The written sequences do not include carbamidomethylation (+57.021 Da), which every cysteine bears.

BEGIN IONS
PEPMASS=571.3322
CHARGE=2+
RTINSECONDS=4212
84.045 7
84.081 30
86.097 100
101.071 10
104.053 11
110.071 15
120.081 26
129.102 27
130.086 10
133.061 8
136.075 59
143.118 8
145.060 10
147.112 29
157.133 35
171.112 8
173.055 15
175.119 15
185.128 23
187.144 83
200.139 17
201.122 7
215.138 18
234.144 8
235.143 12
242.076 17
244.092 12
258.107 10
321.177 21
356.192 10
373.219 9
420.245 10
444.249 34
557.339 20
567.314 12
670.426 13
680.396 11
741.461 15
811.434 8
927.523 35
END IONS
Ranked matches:
1. TLGEALLAPTR	99%
Mods: none
Formula: C50H88N14O16
Error: -0.4 ppm
Explained intensity: 52%
Cleavages seen: 6 of 10
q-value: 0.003
Precursor neutral mass: 1140.650 Da
Order not fixed by the main ion series: T1-L2, G3-E4, L7-A8, P9-T10
Peak annotations: imm(E-H2O) (84.045), imm(L/I) (86.097), int(LG-CO) (143.118), int(AL-CO) (157.133), int(LG) (171.112), y1 (175.119), int(AL) (185.128), a2 (187.144), b2 (215.138), int(GEA) (258.107), y3-NH3 (356.192), y3 (373.219), y5 (557.339), b6-H2O (567.314), y6 (670.426), b7-H2O (680.396), y7 (741.461), y9 (927.523)

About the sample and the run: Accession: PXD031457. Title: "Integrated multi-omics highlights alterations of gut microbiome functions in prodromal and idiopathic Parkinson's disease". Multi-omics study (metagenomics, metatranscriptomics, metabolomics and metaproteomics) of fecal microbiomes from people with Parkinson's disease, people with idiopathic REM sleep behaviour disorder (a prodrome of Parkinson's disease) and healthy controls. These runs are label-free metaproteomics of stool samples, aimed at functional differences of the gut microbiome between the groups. The sample: organism: human gut metagenome; material: feces. The protease used was trypsin. Instrument used: Q Exactive HF.